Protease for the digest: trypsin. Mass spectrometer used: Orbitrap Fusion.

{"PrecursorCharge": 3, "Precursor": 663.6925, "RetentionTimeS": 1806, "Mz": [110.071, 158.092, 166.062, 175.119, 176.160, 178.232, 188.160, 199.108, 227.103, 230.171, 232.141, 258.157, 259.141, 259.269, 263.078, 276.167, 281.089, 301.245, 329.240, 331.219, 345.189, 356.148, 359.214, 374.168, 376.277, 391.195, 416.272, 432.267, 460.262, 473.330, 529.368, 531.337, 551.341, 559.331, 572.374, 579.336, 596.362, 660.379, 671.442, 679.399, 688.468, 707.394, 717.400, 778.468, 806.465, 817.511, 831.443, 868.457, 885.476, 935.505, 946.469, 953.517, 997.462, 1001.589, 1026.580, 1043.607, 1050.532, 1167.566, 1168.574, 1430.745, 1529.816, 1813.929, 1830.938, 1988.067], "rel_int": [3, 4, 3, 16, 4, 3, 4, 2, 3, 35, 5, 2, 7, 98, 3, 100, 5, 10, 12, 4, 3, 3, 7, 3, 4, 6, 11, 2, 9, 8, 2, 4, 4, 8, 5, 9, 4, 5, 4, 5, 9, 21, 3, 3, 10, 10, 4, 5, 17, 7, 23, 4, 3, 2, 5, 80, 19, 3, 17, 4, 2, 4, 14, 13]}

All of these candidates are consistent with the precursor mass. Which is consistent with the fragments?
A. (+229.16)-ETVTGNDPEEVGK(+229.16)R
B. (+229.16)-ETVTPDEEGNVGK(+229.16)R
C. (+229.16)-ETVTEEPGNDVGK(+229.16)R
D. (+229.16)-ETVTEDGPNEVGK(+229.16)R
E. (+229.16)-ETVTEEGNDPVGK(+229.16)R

A fits best.

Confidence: 0.99
Peaks accounted for:
| m/z | ion |
|---|---|
| 158.092 | y1-NH3 |
| 175.119 | y1 |
| 230.171 | whole tag |
| 331.219 | a1 |
| 356.148 | internal PEE |
| 359.214 | b1 |
| 432.267 | a2 |
| 460.262 | b2 |
| 531.337 | a3 |
| 559.331 | b3 |
| 572.374 | y3-NH3 |
| 660.379 | b4 |
| 671.442 | y4-NH3 |
| 688.468 | y4 |
| 717.400 | b5 |
| 817.511 | y5 |
| 831.443 | b6 |
| 946.469 | b7 |
| 1026.580 | y7-NH3 |
| 1043.607 | y7 |
| 1430.745 | y11 |
| 1529.816 | y12 |